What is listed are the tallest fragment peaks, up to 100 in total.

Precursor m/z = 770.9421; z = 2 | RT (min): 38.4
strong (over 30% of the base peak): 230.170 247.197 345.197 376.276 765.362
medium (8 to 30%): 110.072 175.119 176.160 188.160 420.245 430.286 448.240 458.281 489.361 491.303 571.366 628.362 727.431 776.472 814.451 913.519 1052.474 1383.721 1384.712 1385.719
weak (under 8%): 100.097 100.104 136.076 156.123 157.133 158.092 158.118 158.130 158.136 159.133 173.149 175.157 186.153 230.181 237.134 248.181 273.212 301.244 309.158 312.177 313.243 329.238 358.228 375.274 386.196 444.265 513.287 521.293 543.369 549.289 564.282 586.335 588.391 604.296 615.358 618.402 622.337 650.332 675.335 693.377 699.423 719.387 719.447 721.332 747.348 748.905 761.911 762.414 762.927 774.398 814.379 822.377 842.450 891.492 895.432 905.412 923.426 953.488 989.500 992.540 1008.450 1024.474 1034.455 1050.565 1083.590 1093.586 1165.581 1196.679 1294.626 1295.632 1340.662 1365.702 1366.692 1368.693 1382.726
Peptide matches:
#1 (+229.16)-DLLQDVHDK(+229.16): almost certain
PTMs: a TMT 6/10/11-plex tag on the N-terminus and a TMT 6/10/11-plex tag on K9 | Elemental formula: C62[13C]8H115N15[15N]2O21 | Mass error: +2.2 ppm | Explained intensity: 46% | Protein's organism: Mus musculus | Measured neutral mass: 1539.870 Da | Order taken from the database: none
Assignments: 376.276 [y1]; 491.303 [y2]; 628.362 [y3]; 727.431 [y4]; 842.450 [y5]; 1083.590 [y7]; 1196.679 [y8]; 345.197 [b1]; 458.281 [b2]; 571.366 [b3]; 699.423 [b4]; 814.451 [b5]; 913.519 [b6]; 953.488 [y6-NH3]; 430.286 [a2]; 543.369 [a3]; 110.072 [imm(H)]; 230.170 [tag ion]

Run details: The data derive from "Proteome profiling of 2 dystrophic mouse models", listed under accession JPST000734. The sample was taken from Mus musculus. The sample: strain: C57BL/6 background; material: tibialis anterior muscle; health: mixed: healthy and Duchenne muscular dystrophy models; time: 16 weeks of age; multiplexed genotypes: wild type, mdx, mdx52 (3 mice each); fraction: IEF fraction 36. Protein cleavage by trypsin. For these measurements the instrument was Q Exactive and fragmentation was done by HCD.